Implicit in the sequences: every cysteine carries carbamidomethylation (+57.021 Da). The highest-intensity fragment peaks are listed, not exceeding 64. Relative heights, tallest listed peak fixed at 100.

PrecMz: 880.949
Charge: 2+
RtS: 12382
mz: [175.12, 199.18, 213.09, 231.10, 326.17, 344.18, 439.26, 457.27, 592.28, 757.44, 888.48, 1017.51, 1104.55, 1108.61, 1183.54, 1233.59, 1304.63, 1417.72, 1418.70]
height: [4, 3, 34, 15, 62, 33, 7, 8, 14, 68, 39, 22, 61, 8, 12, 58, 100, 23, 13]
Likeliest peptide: ETIIAESEMPALMGLR, 99%
Elemental formula: C75H129N19O25S2
Monoisotopic mass: 1759.8848 Da
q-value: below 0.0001
Protein's organism: Pseudomonas putida
Observed mass: 1759.883 Da
Order taken from the database: E1-T2, P10-L15
Peak assignments:
175.12 y1
213.09 b2-H2O
231.10 b2
326.17 b3-H2O
344.18 b3
439.26 b4-H2O
457.27 b4
757.44 y7
888.48 y8
1017.51 y9
1104.55 y10
1233.59 y11
1304.63 y12
1417.72 y13

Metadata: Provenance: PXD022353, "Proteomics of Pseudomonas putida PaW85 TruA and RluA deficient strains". The sample originates from Pseudomonas putida KT2440. Recorded for this sample: strain: PaW85 (KT2440 isogenic); material: whole cells; genotype: truA deletion; medium: M9 glucose + casamino acids; time: mid-log phase. Proteins were proteolysed with trypsin. Note that the instrument was LTQ Orbitrap XL.